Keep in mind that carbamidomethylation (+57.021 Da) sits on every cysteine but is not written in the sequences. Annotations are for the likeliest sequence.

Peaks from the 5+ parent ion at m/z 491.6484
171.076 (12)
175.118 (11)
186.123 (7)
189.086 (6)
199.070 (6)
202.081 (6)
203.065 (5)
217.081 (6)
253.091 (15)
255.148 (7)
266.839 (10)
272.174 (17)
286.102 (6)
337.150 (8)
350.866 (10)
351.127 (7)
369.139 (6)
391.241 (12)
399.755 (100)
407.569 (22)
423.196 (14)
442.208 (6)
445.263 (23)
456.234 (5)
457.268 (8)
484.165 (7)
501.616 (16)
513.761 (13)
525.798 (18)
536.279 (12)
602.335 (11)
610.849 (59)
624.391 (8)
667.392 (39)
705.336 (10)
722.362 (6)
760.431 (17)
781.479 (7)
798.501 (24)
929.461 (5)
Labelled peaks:
m/z 175.118: y1 +R
m/z 445.263: y3 +NR
m/z 798.501: y6 +PKK
m/z 399.755: y6²⁺
m/z 266.839: y6³⁺
m/z 457.268: y7²⁺ +D
m/z 525.798: y8²⁺ +H
m/z 350.866: y8³⁺
m/z 610.849: y10²⁺ +GL
m/z 407.569: y10³⁺
m/z 667.392: y11²⁺ +I
m/z 760.431: y12²⁺ +W
m/z 217.081: b2 +ES
m/z 781.479: y6-NH3
m/z 391.241: y6-NH3²⁺
m/z 602.335: y10-NH3²⁺
m/z 199.070: b2-H2O
m/z 286.102: b3-H2O
m/z 189.086: a2
m/z 202.081: int SN
m/z 203.065: int DS
m/z 253.091: int HD
m/z 423.196: int GLHD
m/z 624.391: int PKKNR
Putative peptide: ESSTDDSNVWIGLHDPKKNRR - probable
PTMs: none
Calculated monoisotopic mass: 2453.2047 Da
Precursor mass error: +0.4 ppm
Bond coverage: 9 of 20
Protein match: Lithostathine-1-beta (REG1B, P48304)
Precursor neutral mass: 2453.206 Da
Stretches of unproven order: E1-S2, S3-V9, G12-L13, P16-K18, N19-R20

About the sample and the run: Source organism: Homo sapiens. Recorded for this sample: material: urine; method: MStern blot, Q Exactive, 75 min gradient, DDA. Peptides were generated by digestion with trypsin. Peptides were fragmented with HCD.